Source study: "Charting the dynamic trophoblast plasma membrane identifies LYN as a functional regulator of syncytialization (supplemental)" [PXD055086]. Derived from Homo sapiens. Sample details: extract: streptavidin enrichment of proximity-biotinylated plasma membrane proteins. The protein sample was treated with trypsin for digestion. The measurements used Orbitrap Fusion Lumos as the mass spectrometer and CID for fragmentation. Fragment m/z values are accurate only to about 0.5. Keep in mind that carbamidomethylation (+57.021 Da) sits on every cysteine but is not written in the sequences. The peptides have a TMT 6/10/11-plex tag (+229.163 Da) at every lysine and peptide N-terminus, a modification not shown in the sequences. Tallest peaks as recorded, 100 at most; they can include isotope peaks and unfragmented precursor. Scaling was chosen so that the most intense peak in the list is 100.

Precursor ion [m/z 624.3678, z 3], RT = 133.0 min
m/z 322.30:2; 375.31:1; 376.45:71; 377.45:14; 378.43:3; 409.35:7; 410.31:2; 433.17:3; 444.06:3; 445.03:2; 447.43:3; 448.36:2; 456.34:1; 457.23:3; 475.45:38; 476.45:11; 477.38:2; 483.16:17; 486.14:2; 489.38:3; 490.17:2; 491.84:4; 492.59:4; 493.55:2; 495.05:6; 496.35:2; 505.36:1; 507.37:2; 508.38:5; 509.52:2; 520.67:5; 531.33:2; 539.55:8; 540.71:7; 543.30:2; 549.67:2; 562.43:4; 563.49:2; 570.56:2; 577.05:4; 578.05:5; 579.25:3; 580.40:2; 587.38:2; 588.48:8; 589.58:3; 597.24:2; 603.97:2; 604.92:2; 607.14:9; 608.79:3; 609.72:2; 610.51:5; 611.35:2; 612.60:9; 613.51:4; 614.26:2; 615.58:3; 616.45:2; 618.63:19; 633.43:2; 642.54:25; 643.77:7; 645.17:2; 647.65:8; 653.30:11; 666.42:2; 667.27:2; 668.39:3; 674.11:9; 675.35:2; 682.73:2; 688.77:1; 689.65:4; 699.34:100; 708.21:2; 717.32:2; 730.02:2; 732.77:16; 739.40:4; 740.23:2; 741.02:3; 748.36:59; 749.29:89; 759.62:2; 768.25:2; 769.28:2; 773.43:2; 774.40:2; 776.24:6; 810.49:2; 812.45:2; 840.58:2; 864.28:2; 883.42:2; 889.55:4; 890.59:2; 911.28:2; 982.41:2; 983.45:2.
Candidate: GPILEATAGDELVK (confident, 99%)
PTMs: only the fixed ones
Precursor mass error: -0.1 ppm
Cleavages seen: 6 of 13
Precursor neutral mass: 1870.082 Da
Residues the ladder does not order: G1-L4, E5-A6, T7-A8, G9-E11
What each peak is:
376.45 y1
475.45 y2
588.48 y3
889.55 y6
610.51 b4
810.49 b6
642.54 b11^2
699.34 b12^2
748.36 b13^2
483.16 b8-H2O^2
618.63 prec-H2O^3
377.45 y1 isotope
476.45 y2 isotope
589.58 y3 isotope
611.35 b4 isotope
890.59 y6 isotope